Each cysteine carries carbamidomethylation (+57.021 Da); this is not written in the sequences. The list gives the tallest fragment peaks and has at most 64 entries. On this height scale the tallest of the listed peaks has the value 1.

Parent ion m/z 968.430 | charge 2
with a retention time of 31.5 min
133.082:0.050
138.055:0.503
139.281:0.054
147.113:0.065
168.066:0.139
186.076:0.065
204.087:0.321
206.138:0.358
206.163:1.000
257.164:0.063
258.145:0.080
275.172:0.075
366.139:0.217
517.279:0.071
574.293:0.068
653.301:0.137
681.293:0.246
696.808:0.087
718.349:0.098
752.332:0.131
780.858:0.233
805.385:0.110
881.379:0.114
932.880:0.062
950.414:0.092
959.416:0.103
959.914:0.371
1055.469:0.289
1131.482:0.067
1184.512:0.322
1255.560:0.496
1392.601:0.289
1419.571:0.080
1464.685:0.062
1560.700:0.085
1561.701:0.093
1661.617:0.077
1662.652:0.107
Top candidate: GSSGSPAHAESYSSGGGGQQK [very high]
Modified residues: none; Calculated mass: 1934.8355 Da; Intensity explained: 55%; Species: Homo sapiens; Measured neutral mass: 1934.845 Da
Peaks accounted for: {"147.113": "y1", "258.145": "y2-NH3", "275.172": "y2", "517.279": "y5", "574.293": "y6", "653.301": "a8", "681.293": "b8", "696.808": "y14^2+", "718.349": "y8", "752.332": "b9", "780.858": "y16^2+", "805.385": "y9", "881.379": "b10", "950.414": "b11-H2O", "959.416": "prec-H2O^2+", "959.914": "prec-NH3^2+", "1055.469": "y11", "1131.482": "b12", "1184.512": "y12", "1255.560": "y13", "1392.601": "y14", "1419.571": "b16", "1560.700": "y16", "1561.701": "y16 isotope"}

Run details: Biological source: Homo sapiens. Enzyme: trypsin. Precursors were fragmented using HCD.